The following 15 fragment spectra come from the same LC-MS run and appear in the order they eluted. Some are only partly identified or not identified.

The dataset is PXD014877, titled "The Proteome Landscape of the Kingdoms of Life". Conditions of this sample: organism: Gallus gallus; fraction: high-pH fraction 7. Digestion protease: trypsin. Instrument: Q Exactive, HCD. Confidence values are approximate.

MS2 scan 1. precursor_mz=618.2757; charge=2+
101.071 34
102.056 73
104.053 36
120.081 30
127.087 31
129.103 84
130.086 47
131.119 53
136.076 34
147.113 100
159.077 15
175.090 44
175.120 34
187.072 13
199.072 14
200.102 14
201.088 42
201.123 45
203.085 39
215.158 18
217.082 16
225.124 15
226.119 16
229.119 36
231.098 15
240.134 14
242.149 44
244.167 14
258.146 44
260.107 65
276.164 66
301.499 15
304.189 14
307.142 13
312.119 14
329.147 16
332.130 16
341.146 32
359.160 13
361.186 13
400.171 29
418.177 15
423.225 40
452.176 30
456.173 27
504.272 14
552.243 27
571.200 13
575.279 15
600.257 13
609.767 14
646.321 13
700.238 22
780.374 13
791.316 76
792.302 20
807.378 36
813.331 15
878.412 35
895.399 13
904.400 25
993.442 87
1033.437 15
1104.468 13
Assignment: D[-18.0106]KDDDEIFEK
P(correct): 0.75
Not ruled out: DKD[-18.0106]DDEIFEK (confidence 0.10)
Fragment annotation for the leading candidate: {"102.056": "Imm-E", "120.081": "Imm-F", "129.103": "y1-H2O+", "130.086": "y1-NH3+", "147.113": "y1+", "226.119": "b2+", "258.146": "y2-H2O+", "341.146": "b3+", "423.225": "y3+", "456.173": "b4+", "571.200": "b5+", "609.767": "precursor-NH3++", "700.238": "b6+", "780.374": "y6+", "813.331": "b7+", "895.399": "y7+"}

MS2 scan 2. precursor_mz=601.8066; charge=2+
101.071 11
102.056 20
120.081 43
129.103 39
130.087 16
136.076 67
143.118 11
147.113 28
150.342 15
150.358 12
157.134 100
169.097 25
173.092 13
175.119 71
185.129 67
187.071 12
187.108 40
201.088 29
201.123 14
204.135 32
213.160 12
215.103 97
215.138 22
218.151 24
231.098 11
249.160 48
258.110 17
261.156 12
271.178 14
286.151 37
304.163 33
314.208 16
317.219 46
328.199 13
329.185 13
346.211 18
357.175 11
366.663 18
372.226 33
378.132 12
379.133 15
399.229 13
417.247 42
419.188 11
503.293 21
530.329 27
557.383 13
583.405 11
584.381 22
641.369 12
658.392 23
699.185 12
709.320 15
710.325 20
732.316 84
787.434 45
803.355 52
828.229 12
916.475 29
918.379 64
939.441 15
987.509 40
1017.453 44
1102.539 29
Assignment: VDAEEQLAQAK with an M+1 precursor
P(correct): 0.99
Modified residues: none
Monoisotopic mass: 1200.5986 Da
Share of listed intensity explained: 32%
Cleavages seen: 10 of 10
Residues whose order the peaks leave open: none
Fragment annotation: {"101.071": "Imm-Q", "102.056": "Imm-E", "129.103": "y1-H2O+", "130.087": "y1-NH3+", "147.113": "y1+", "187.108": "a2+", "201.123": "y2-NH3+", "215.103": "b2+", "218.151": "y2+", "328.199": "y3-H2O+", "329.185": "y3-NH3+", "346.211": "y3+", "417.247": "y4+", "530.329": "y5+", "641.369": "y6-NH3+", "658.392": "y6+", "787.434": "y7+", "916.475": "y8+", "987.509": "y9+", "1102.539": "y10+"}

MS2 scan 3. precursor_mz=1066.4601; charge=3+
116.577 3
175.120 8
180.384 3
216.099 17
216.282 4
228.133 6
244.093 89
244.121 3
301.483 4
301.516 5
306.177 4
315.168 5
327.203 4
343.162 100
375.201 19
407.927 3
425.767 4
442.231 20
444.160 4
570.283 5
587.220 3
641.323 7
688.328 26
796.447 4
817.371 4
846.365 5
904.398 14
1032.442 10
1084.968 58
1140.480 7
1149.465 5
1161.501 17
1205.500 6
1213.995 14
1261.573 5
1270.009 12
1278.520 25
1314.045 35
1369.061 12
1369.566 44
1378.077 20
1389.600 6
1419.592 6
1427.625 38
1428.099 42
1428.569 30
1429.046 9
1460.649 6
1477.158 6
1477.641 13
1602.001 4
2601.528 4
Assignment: NEVVQAEEEPC[+57.0215]GEQHAEVEQSEPTDAER with an M+1 precursor
P(correct): 0.99
Modified residues: carbamidomethylation on C11
Monoisotopic mass: 3195.3535 Da
Share of listed intensity explained: 80%
Cleavages seen: 17 of 27
Residues whose order the peaks leave open: N1-E2, P10-H15, E17-V18, P23-D25, A26-E27
Fragment annotation: {"175.120": "y1+", "216.099": "a2+", "228.133": "internal-VQ", "244.093": "b2+", "315.168": "a3+", "327.203": "internal-VVQ", "343.162": "b3+", "375.201": "y3+", "442.231": "b4+", "570.283": "b5+", "641.323": "b6+", "688.328": "y6+", "817.371": "y7+", "904.398": "y8+", "1032.442": "y9+", "1084.968": "y19++", "1140.480": "y20-H2O++", "1149.465": "y20++", "1161.501": "y10+", "1205.500": "y21-NH3++", "1213.995": "y21++", "1270.009": "y22-NH3++", "1278.520": "y22++", "1314.045": "y23++", "1369.061": "y24-H2O++", "1369.566": "y24-NH3++", "1378.077": "y24++", "1389.600": "y12+", "1427.625": "y25++", "1460.649": "y13+", "1477.158": "y26++"}

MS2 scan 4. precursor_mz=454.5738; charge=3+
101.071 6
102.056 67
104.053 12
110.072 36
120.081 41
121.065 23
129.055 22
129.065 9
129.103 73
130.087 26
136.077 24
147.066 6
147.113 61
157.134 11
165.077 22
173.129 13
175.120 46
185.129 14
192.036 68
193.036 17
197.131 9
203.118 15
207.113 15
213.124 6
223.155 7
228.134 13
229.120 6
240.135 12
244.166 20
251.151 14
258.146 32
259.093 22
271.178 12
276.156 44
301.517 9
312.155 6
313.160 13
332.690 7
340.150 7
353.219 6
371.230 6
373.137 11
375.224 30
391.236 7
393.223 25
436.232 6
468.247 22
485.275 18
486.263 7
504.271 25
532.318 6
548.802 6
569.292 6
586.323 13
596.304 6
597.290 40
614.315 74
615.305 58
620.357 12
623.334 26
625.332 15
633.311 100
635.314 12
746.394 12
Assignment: KLENEIEEVEK with an M+2 precursor
P(correct): 0.99
Modified residues: none
Monoisotopic mass: 1358.6929 Da
Share of listed intensity explained: 51%
Cleavages seen: 8 of 10
Residues whose order the peaks leave open: K1-E3
Fragment annotation: {"102.056": "Imm-E", "129.103": "y1-H2O+", "130.087": "y1-NH3+", "147.113": "y1+", "258.146": "y2-H2O+", "276.156": "y2+", "353.219": "b3-H2O+", "371.230": "b3+", "373.137": "internal-ENE", "375.224": "y3+", "468.247": "b4-NH3+", "485.275": "b4+", "504.271": "y4+", "586.323": "a5+", "596.304": "b5-H2O+", "597.290": "b5-NH3+", "614.315": "b5+", "615.305": "y5-H2O+", "633.311": "y5+", "746.394": "y6+"}

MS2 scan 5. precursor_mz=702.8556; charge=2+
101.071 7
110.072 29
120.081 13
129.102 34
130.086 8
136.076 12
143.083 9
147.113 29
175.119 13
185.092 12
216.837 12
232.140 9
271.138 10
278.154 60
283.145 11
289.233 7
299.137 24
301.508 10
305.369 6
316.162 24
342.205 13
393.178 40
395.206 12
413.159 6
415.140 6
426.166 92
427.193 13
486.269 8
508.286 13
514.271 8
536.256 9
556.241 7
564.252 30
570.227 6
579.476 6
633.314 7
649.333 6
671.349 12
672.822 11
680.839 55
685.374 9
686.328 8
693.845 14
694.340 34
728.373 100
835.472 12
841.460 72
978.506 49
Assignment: [+26.0157]-TGNQHLGYLYGR
P(correct): 0.90
Modified residues: an acetaldehyde adduct on the N-terminus
Monoisotopic mass: 1403.6946 Da
Mass error: +1.5 ppm
Share of listed intensity explained: 47%
Cleavages seen: 10 of 11
Residues whose order the peaks leave open: T1-G2
Fragment annotation: {"101.071": "Imm-Q", "110.072": "Imm-H", "136.076": "Imm-Y", "175.119": "y1+", "185.092": "b2+", "232.140": "y2+", "271.138": "a3+", "299.137": "b3+", "395.206": "y3+", "427.193": "b4+", "508.286": "y4+", "536.256": "a5+", "564.252": "b5+", "671.349": "y5+", "693.845": "precursor-H2O++", "694.340": "precursor-NH3++", "728.373": "y6+", "841.460": "y7+", "978.506": "y8+"}

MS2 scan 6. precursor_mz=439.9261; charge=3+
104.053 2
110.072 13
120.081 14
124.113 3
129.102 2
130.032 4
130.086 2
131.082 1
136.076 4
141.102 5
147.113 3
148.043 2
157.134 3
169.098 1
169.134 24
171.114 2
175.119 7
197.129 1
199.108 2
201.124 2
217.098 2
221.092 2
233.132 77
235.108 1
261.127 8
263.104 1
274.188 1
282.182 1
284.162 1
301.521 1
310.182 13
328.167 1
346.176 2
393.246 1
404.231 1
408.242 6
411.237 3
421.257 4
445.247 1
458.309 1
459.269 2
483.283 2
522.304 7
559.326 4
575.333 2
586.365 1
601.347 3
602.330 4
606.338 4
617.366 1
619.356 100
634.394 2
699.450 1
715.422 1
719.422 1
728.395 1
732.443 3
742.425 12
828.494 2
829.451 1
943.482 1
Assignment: ALPAHELGAAVIR
P(correct): 0.90
Modified residues: none
Monoisotopic mass: 1316.7565 Da
Mass error: +0.0 ppm
Share of listed intensity explained: 8%
Cleavages seen: 7 of 12
Residues whose order the peaks leave open: A1-P3, G8-A9, A10-I12
Fragment annotation: {"110.072": "Imm-H", "157.134": "a2+", "175.119": "y1+", "282.182": "b3+", "458.309": "y4+", "483.283": "y9++", "586.365": "y6+", "699.450": "y7+", "828.494": "y8+"}

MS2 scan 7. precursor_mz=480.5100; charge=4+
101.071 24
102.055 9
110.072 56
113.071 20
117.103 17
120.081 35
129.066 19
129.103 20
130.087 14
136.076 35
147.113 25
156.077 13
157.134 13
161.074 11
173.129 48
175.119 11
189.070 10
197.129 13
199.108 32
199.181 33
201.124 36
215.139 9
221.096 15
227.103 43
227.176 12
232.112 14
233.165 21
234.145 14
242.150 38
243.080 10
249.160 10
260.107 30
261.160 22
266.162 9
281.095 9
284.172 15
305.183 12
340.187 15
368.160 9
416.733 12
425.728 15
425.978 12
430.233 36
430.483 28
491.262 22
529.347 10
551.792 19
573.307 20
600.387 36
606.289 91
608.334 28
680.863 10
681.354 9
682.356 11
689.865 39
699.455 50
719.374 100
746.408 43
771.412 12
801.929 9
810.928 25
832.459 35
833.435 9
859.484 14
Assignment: LSPELYLLRPGEEHHK with an M+1 precursor
P(correct): 0.99
Modified residues: none
Monoisotopic mass: 1917.0108 Da
Share of listed intensity explained: 37%
Cleavages seen: 8 of 15
Residues whose order the peaks leave open: L1-S2, L8-H14
Fragment annotation: {"102.055": "Imm-E", "110.072": "Imm-H", "129.103": "y1-H2O+", "130.087": "y1-NH3+", "136.076": "Imm-Y", "147.113": "y1+", "173.129": "a2+", "201.124": "b2+", "266.162": "y2-H2O+", "284.172": "y2+", "340.187": "internal-PEL", "430.233": "y14++++", "430.483": "y14++++ isotope", "551.792": "y9++", "573.307": "y14+++", "608.334": "y10++", "680.863": "y11-H2O++", "681.354": "y11-NH3++", "689.865": "y11++", "746.408": "y12++", "801.929": "y13-H2O++", "810.928": "y13++"}

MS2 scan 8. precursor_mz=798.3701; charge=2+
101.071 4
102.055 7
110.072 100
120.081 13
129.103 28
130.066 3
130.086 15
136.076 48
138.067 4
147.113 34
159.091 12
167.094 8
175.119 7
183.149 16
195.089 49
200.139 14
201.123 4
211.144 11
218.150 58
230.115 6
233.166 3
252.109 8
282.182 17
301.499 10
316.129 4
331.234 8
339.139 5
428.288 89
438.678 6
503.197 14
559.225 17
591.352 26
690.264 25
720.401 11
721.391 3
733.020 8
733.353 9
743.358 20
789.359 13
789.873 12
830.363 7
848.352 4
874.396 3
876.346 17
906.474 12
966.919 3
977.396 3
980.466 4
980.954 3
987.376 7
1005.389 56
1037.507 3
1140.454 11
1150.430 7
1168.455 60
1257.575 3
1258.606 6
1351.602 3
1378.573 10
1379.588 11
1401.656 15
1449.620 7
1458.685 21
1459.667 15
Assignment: HGGSGYMWEYPIAK
P(correct): 0.99
Modified residues: none
Monoisotopic mass: 1594.7238 Da
Mass error: +1.1 ppm
Share of listed intensity explained: 86%
Cleavages seen: 12 of 13
Residues whose order the peaks leave open: G5-Y6
Fragment annotation: {"102.055": "Imm-E", "110.072": "Imm-H", "129.103": "y1-H2O+", "130.086": "y1-NH3+", "136.076": "Imm-Y", "147.113": "y1+", "159.091": "Imm-W", "167.094": "a2+", "183.149": "internal-PI-CO", "195.089": "b2+", "200.139": "y2-H2O+", "201.123": "y2-NH3+", "211.144": "internal-PI", "218.150": "y2+", "252.109": "b3+", "282.182": "internal-PIA", "316.129": "internal-WE", "331.234": "y3+", "339.139": "b4+", "428.288": "y4+", "438.678": "b8++", "503.197": "b9++", "559.225": "b6+", "591.352": "y5+", "690.264": "b7+", "720.401": "y6+", "789.359": "precursor-H2O++", "848.352": "a8+", "876.346": "b8+", "906.474": "y7+", "977.396": "a9+", "987.376": "b9-H2O+", "1005.389": "b9+", "1037.507": "y8+", "1140.454": "a10+", "1150.430": "b10-H2O+", "1168.455": "b10+", "1378.573": "b12+", "1379.588": "b12+ isotope", "1401.656": "y12+", "1449.620": "b13+", "1458.685": "y13+"}

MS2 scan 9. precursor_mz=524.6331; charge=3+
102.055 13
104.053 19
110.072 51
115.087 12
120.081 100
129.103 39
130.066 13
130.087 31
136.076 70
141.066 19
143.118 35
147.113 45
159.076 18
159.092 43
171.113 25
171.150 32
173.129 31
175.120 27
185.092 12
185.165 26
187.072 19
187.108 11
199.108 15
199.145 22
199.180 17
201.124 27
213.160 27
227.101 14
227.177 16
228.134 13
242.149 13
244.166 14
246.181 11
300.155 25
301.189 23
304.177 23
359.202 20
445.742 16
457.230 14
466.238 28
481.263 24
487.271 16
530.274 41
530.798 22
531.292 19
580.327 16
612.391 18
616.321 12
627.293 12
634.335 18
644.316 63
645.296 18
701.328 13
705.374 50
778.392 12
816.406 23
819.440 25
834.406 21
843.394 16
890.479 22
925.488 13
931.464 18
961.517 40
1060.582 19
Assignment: ADILVVAAGKAE[+57.0215]MVK
P(correct): 0.30
Not ruled out: ADILVVAAGK[+57.0215]AEMVK (confidence 0.30); ADILVVAAGKAEM[+57.0215]VK (confidence 0.10)
Fragment annotation for the leading candidate: {"104.053": "Imm-M", "129.103": "y1-H2O+", "130.087": "y1-NH3+", "147.113": "y1+", "159.076": "a2+", "187.072": "b2+", "242.149": "internal-VAA", "246.181": "y2+", "300.155": "b3+", "445.742": "y8++", "481.263": "y9++", "530.798": "y10++", "580.327": "y11++", "819.440": "y7+", "890.479": "y8+", "961.517": "y9+", "1060.582": "y10+"}

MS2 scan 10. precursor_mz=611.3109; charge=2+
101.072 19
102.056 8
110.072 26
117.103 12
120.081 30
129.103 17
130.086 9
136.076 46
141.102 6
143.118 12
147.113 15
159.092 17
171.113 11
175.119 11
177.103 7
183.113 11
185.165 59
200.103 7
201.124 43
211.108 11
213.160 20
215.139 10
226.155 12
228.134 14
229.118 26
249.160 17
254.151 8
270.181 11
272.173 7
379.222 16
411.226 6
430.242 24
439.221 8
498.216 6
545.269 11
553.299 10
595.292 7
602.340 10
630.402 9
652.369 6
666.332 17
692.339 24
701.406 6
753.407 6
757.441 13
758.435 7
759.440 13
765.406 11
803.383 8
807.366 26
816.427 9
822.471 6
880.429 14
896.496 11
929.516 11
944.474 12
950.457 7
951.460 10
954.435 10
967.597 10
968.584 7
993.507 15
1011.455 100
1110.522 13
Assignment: EVLDVAAM[+15.9949]MVK
P(correct): 0.50
Not ruled out: EVLDVAAMM[+15.9949]VK (confidence 0.40)
Fragment annotation for the leading candidate: {"102.056": "a1+", "129.103": "y1-H2O+", "130.086": "y1-NH3+", "147.113": "y1+", "201.124": "a2+", "211.108": "b2-H2O+", "229.118": "b2+", "439.221": "b4-H2O+", "595.292": "y5+", "666.332": "y6+", "701.406": "y7-CH4SO+", "765.406": "y7+", "816.427": "y8-CH4SO+", "880.429": "y8+", "929.516": "y9-CH4SO+", "993.507": "y9+"}

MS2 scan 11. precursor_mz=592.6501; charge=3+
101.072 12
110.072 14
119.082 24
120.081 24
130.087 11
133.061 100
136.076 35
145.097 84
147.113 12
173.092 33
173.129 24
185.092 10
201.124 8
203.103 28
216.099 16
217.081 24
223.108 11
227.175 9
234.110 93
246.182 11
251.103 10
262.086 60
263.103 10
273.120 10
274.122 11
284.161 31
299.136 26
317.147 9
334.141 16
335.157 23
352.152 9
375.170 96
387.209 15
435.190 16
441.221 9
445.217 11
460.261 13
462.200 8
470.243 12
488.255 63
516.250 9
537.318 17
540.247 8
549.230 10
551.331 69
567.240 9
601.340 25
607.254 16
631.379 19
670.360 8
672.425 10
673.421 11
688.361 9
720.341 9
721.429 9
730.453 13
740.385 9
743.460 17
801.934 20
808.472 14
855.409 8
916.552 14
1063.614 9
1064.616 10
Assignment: TASDLSHFSVVGTNIVK with an M+1 precursor
P(correct): 0.90
Modified residues: none
Monoisotopic mass: 1773.9261 Da
Share of listed intensity explained: 20%
Cleavages seen: 7 of 16
Residues whose order the peaks leave open: T1-A2, S3-H7, S9-V10, G12-I15
Fragment annotation: {"110.072": "Imm-H", "120.081": "Imm-F", "130.087": "y1-NH3+", "145.097": "a2+", "147.113": "y1+", "173.092": "b2+", "246.182": "y2+", "631.379": "y6+", "730.453": "y7+", "801.934": "y15++", "916.552": "y9+", "1063.614": "y10+", "1064.616": "y10+ isotope"}

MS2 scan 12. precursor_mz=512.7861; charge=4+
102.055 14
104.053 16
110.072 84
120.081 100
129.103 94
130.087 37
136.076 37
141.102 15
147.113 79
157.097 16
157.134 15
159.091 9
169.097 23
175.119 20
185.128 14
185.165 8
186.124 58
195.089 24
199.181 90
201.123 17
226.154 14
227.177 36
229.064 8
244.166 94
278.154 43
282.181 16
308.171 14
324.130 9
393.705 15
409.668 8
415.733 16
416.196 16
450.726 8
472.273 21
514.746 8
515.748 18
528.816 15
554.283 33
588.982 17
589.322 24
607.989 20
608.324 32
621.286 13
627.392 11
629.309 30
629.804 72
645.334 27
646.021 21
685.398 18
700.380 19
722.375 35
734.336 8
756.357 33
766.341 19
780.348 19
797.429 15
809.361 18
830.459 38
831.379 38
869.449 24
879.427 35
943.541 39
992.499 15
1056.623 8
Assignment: LLGHEVEDVIIK[+57.0215]C[+57.0215]QLPK
P(correct): 0.90
Modified residues: carbamidomethylation on K12 and carbamidomethylation on C13
Monoisotopic mass: 2047.1136 Da
Mass error: +0.8 ppm
Share of listed intensity explained: 47%
Cleavages seen: 9 of 16
Residues whose order the peaks leave open: H4-V6, E7-V9, C13-L15
Fragment annotation: {"102.055": "Imm-E", "110.072": "Imm-H", "129.103": "y1-H2O+", "130.087": "y1-NH3+", "147.113": "y1+", "199.181": "a2+", "226.154": "y2-H2O+", "227.177": "b2+", "244.166": "y2+", "308.171": "internal-LGH", "324.130": "internal-GHE", "415.733": "y6++", "472.273": "y7++", "528.816": "y8++", "588.982": "y14+++", "589.322": "y14+++ isotope", "607.989": "y15+++", "608.324": "y15+++ isotope", "645.334": "y5+", "700.380": "y11++", "830.459": "y6+", "943.541": "y7+", "992.499": "b9+", "1056.623": "y8+"}

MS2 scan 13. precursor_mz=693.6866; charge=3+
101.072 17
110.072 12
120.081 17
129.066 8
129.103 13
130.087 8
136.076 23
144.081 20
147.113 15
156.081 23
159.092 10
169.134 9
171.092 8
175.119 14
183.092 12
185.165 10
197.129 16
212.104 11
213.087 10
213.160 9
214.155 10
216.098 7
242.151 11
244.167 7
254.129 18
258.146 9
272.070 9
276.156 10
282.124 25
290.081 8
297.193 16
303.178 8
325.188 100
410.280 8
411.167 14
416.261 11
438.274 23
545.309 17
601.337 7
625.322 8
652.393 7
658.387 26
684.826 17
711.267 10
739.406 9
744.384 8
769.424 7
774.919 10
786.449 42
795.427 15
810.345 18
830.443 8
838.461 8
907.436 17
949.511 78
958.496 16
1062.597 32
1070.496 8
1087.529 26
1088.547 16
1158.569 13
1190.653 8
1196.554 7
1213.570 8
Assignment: EC[+57.0215]LQALEFLHAN[+0.9840]QVIHR
P(correct): 0.70
Fragment annotation: {"101.072": "Imm-Q", "110.072": "Imm-H", "120.081": "Imm-F", "175.119": "y1+", "272.070": "b2-H2O+", "290.081": "b2+", "652.393": "y5+", "739.406": "y12++", "774.919": "y13++", "830.443": "y14-NH3++", "838.461": "y7+", "958.496": "y8-NH3+", "1087.529": "b9-NH3+"}

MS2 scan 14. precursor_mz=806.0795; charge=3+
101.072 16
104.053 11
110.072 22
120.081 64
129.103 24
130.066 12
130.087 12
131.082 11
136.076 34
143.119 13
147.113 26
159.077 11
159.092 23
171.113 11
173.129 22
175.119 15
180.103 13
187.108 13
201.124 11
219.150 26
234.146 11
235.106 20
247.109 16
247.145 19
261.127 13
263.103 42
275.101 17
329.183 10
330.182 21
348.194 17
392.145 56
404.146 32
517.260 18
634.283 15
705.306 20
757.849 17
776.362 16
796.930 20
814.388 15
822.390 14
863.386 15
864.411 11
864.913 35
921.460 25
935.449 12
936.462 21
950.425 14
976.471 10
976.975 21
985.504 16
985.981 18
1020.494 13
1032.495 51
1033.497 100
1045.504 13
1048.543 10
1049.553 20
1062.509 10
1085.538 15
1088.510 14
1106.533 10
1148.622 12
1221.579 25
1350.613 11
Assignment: VFTVQLTLGDQH[+57.0215]WEAEGTSIK
P(correct): 0.35
Fragment annotation: {"101.072": "Imm-Q", "110.072": "Imm-H", "120.081": "Imm-F", "129.103": "y1-H2O+", "130.087": "y1-NH3+", "147.113": "y1+", "159.092": "Imm-W", "219.150": "a2+", "247.145": "b2+", "329.183": "internal-TVQ", "330.182": "b3-H2O+", "348.194": "b3+", "757.849": "y13++", "814.388": "y14++", "864.913": "y15++", "921.460": "y16++", "976.471": "b17-NH3++", "976.975": "y17-NH3++", "985.504": "y17++", "1020.494": "y9+", "1085.538": "y19++"}

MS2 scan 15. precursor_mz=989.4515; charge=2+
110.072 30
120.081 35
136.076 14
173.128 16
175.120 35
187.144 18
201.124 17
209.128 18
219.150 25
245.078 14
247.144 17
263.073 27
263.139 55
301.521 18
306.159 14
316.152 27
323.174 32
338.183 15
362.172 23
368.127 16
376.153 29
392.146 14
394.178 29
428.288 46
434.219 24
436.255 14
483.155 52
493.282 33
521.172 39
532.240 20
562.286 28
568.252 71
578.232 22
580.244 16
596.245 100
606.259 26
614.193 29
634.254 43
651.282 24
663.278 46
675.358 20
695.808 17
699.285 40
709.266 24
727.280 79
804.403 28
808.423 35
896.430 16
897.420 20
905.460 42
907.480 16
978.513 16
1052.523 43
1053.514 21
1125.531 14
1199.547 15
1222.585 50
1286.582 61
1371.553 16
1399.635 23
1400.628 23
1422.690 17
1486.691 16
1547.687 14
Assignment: VFDESLSM[+15.9949]FTELQQMR with an M+1 precursor
P(correct): 0.90
Modified residues: oxidation on M8
Monoisotopic mass: 1975.9019 Da
Share of listed intensity explained: 27%
Cleavages seen: 13 of 15
Residues whose order the peaks leave open: V1-F2, S5-L6
Fragment annotation: {"120.081": "Imm-F", "175.120": "y1+", "219.150": "a2+", "247.144": "b2+", "306.159": "y2+", "362.172": "b3+", "392.146": "internal-FDE", "434.219": "y3+", "562.286": "y4+", "675.358": "y5+", "804.403": "y6+", "905.460": "y7+", "1052.523": "y8+", "1199.547": "y9+", "1222.585": "y10-CH4SO+", "1286.582": "y10+", "1486.691": "y12+"}